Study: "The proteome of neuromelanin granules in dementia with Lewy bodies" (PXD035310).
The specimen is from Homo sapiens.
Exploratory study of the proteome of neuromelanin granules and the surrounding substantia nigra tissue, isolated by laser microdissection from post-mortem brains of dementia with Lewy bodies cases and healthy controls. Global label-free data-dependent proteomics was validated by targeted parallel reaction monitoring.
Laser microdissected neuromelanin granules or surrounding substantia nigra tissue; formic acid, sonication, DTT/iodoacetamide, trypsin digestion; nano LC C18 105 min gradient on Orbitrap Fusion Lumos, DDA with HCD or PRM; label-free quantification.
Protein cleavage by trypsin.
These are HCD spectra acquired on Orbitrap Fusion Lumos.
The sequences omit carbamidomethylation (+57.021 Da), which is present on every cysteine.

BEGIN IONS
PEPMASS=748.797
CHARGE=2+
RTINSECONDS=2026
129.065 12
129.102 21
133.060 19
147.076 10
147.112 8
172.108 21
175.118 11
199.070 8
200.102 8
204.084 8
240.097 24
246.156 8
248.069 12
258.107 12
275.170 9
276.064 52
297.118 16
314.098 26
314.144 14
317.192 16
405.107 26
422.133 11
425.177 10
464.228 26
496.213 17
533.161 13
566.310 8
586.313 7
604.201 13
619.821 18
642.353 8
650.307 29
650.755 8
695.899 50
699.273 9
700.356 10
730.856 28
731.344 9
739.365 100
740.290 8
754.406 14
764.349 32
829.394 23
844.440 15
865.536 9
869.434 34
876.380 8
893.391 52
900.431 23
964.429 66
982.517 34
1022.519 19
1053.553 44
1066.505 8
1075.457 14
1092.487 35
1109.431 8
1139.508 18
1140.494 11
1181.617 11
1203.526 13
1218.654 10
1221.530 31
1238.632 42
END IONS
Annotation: 175.118 y1+; 246.156 y2+; 248.069 a2+; 276.064 b2+; 317.192 y3+; 405.107 b3+; 464.228 y4+; 533.161 b4+; 604.201 b5+; 650.307 y5+; 700.356 y6-CH4SO+; 740.290 precursor-NH3++; 764.349 y6+; 829.394 y7-CH4SO+; 893.391 y7+; 900.431 y8-CH4SO+; 964.429 y8+; 1075.457 y9-NH3+; 1092.487 y9+; 1203.526 y10-H2O+; 1221.530 y10+
Match: DCEQAENWM(ox)AAR
Confidence in the match: very high, 99%
Alternative assignments: none
Modifications: oxidation on M9 | Formula: C59H89N19O23S2 | Share of listed intensity explained: 39% | Cleavages seen: 10 of 11 | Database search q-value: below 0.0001